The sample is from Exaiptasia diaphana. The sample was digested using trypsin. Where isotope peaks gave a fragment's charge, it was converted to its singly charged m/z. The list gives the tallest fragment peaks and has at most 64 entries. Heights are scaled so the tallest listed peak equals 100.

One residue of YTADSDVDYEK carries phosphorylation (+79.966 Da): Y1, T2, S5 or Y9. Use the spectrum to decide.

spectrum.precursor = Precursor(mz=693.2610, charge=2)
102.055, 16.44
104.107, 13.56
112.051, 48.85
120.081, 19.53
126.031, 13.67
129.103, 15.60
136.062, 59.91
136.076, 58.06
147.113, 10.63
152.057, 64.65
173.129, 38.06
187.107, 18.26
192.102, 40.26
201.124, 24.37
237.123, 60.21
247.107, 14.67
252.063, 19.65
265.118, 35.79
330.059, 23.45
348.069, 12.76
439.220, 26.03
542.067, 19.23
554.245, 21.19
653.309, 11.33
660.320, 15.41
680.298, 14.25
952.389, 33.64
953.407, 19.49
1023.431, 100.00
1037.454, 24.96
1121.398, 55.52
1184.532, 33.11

The site is S5, that is, YTADS(ph)DVDYEK. The ions b2 at 265.118 and y9 at 1121.398 fit S5 and not T2. The site that agrees with b2 at 265.118 and y9 at 1121.398 is S5 and not Y1. Ion(s) y3 at 439.220, y4 at 554.245 and y5 at 653.309: match for S5, no match for Y9.

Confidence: 99%
Marked peaks: {"y1": 147.113, "y3": 439.220, "y4": 554.245, "y5": 653.309, "y9": 1121.398, "b2": 265.118, "y1-H2O": 129.103, "y8-H3PO4": 952.389, "y9-H3PO4": 1023.431, "b2-H2O": 247.107, "a2": 237.123, "imm(E)": 102.055, "imm(Y)": 136.076}